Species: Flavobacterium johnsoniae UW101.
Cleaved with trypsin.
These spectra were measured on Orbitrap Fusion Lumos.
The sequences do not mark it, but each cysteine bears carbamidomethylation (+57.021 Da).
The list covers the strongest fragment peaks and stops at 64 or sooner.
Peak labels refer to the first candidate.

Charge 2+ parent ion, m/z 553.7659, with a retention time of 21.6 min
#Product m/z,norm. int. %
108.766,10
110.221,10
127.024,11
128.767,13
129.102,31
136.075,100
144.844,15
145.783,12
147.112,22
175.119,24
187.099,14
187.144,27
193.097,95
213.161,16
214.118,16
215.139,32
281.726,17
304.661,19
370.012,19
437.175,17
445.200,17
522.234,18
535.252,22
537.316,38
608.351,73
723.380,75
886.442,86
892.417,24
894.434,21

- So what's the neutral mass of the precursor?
  1105.517 Da, obtained as 2 × (m/z − 1.00728).

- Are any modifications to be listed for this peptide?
  None.

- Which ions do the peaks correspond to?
  y1 175.119; y4 537.316; y5 608.351; y6 723.380; y7 886.442; a2 193.097; immonium Y 136.075

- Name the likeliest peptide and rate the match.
  GYYDAAYKR, probability 0.99